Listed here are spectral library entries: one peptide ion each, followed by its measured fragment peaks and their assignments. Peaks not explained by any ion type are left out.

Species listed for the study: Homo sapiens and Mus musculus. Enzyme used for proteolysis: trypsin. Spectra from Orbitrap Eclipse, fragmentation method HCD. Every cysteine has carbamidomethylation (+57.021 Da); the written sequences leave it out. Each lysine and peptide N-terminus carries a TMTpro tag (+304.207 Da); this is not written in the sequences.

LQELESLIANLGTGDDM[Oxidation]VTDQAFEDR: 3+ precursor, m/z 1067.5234
675.399   100 <b3>, 986.546   57 <b6-H2O>
1004.556   48 <b6>, 788.482   37 <b4>
765.352   37 <y6>, 175.119   34 <y1>
917.525   32 <b5>, 418.298   30 <b1>
546.357   29 <b2>, 1117.643   21 <b7>
1163.530   21 <y10-CH4SO>, 981.424   18 <y8>
1099.629   14 <b7-H2O>, 290.146   14 <y2>
880.379   13 <y7>, 1608.673   11 <y15-CH4SO>
637.294   11 <y5>, 419.189   11 <y3>
566.257   10 <y4>, 1450.605   9 <y13-CH4SO>
1278.558   9 <y11-CH4SO>, 647.404   8 <a3>
305.214   8 <whole tag>, 748.324   8 <y6-NH3>
747.341   7 <y6-H2O>, 120.081   7 <immonium F>
158.092   6 <y1-NH3>, 1230.724   6 <b8>
1080.492   6 <y9>, 1089.648   5 <a7>
Conf.: firm

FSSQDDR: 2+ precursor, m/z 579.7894
290.146   100 <y2>, 175.119   86 <y1>
869.432   15 <b5>, 452.283   15 <b1>
158.092   12 <y1-NH3>, 273.119   12 <y2-NH3>
539.315   11 <b2>, 707.295   9 <y6>
305.215   8 <whole tag>, 626.347   7 <b3>
424.288   6 <a1>, 388.146   6 <y3-NH3>
620.263   5 <y5>, 120.081   4 <immonium F>
754.405   4 <b4>, 405.173   4 <y3>
984.456   4 <b6>, 608.337   4 <b3-H2O>
690.269   3 <y6-NH3>, 598.352   3 <a3>
521.304   3 <b2-H2O>
Conf.: firm

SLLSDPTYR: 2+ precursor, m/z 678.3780
536.283   100 <y4>, 175.119   20 <y1>
820.473   16 <b5>, 392.247   9 <b1>
519.256   9 <y4-NH3>, 321.156   9 <y2-NH3>
505.331   8 <b2>, 518.272   7 <y4-H2O>
305.215   6 <whole tag>, 136.076   5 <immonium Y>
618.415   5 <b3>, 158.092   5 <y1-NH3>
338.182   4 <y2>, 199.108   4 <int(PT)>
181.097   4 <int(PT-H2O)>
Conf.: firm

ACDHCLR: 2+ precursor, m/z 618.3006
585.292   100 <y4>, 175.119   23 <y1>
651.309   22 <b3>, 298.097   14 <int(HC)>
568.266   12 <y4-NH3>, 448.234   8 <y3>
394.688   7 <b4(2+)>, 305.214   6 <whole tag>
288.203   6 <y2>, 788.366   6 <b4>
246.127   5 <int(CL-CO)>, 431.206   5 <y3-NH3>
474.703   5 <b5(2+)>, 700.319   5 <y5>
413.124   4 <int(CDH)>, 760.371   4 <a4>
158.092   4 <y1-NH3>, 274.122   4 <int(CL)>
Conf.: firm

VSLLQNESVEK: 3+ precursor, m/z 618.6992
604.400   100 <b3>, 717.484   59 <b4>
580.363   55 <y2>, 491.315   42 <b2>
451.321   38 <y1>, 404.283   26 <b1>
845.542   22 <b5>, 586.389   21 <b3-H2O>
766.463   19 <y4>, 679.432   17 <y3>
576.405   16 <a3>, 226.082   13 <int(NE-H2O)>
473.305   12 <b2-H2O>, 562.353   12 <y2-H2O>
305.215   11 <whole tag>, 376.288   7 <a1>
689.489   7 <a4>, 244.093   7 <int(NE)>
243.109   6 <int(QN)>, 242.150   4 <int(LQ)>
1157.648   4 <b8-H2O>, 959.585   4 <b6>
895.506   3 <y5>
Conf.: firm